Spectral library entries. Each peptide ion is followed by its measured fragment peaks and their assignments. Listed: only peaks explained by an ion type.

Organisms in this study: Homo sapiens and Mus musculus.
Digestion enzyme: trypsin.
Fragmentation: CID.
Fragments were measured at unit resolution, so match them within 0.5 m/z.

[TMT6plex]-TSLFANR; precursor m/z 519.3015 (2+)
158.18:3.5 (y1-NH3)
175.16:17.1 (y1)
272.17:5.6 (y2-NH3)
303.20:3.3 (a1)
331.26:6.5 (b1)
360.13:3.6 (y3)
400.19:3.3 (b2-H2O)
418.19:7.4 (b2)
507.27:7.7 (y4)
510.64:100.0 (prec-H2O²⁺)
531.32:14.0 (b3)
532.27:2.6 (b3 13C)
620.40:5.1 (y5)
650.40:2.8 (a4)
678.38:29.2 (b4)
679.52:5.0 (b4 13C)
707.39:17.1 (y6)
708.44:2.6 (y6 13C)
749.58:31.1 (b5)
835.51:2.7 (a6)
863.40:22.9 (b6)
Confidence: near certain

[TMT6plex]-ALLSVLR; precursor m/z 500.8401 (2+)
158.12:10.0 (y1-NH3)
175.11:39.0 (y1)
273.21:10.6 (a1)
301.13:23.7 (b1)
414.25:25.3 (b2)
474.45:27.7 (y4)
491.86:64.0 (prec-H2O²⁺)
509.33:22.0 (b3-H2O)
527.38:31.6 (b3)
587.34:22.5 (y5)
596.42:24.6 (b4-H2O)
614.42:43.9 (b4)
695.53:42.9 (b5-H2O)
700.31:43.1 (y6)
713.60:100.0 (b5)
826.78:71.7 (b6)
Confidence: very likely
Also possible: [TMT6plex]-ALLSVIR - long shot

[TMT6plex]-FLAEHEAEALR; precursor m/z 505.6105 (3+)
175.08:3.2 (y1)
359.12:11.7 (y3)
360.21:2.8 (y3 13C)
413.20:32.3 (y7²⁺)
414.33:100.0 (b5²⁺)
478.65:59.5 (b6²⁺)
499.77:48.2 (prec-H2O³⁺)
514.40:16.7 (b7²⁺)
559.29:67.5 (y5)
560.30:19.1 (y5 13C)
578.63:9.8 (b8²⁺)
614.18:10.9 (b9²⁺)
688.33:47.4 (y6)
689.29:14.1 (y6 13C)
690.33:59.5 (b4)
691.47:23.6 (b4 13C)
827.41:3.0 (b5)
Confidence: near certain